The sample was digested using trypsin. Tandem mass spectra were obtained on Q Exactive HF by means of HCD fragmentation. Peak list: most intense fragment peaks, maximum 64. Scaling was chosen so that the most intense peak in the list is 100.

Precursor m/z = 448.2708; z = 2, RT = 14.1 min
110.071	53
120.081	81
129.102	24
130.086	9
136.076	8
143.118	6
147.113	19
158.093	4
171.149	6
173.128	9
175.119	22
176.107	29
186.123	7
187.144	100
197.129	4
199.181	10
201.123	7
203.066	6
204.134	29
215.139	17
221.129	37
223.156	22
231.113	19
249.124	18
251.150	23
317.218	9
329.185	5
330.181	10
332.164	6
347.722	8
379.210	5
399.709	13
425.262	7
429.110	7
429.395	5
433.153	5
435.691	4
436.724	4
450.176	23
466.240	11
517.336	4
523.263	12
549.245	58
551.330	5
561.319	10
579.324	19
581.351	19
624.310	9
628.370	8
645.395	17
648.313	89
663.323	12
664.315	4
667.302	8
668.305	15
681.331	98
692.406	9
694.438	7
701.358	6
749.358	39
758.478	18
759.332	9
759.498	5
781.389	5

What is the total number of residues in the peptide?
8 residues long.

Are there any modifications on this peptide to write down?
None to report.

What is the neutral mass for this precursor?
Mass (neutral) 894.527 Da, computed as (m/z − 1.00728) × 2.

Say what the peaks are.
y1	147.11
y2	204.13
y3	317.22
y5	517.34
y6	645.40
y7	758.48
b2	251.15
b3	379.21
b4	466.24
b5	579.32
b6	692.41
y1-18	129.10
y1-17	130.09
y2-18	186.12
y6-17	628.37
b5-18	561.32
a2	223.16
a5	551.33
LQS internal	329.19
imm(H)	110.07

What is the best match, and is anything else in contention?
HLQSLLGK
Confidence: high, 99%

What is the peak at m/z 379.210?
That peak, m/z 379.210, is b3: the first 3 residues (HLQ), charge 1+.

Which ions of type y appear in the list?
y1, y2, y3, y5, y6 and y7.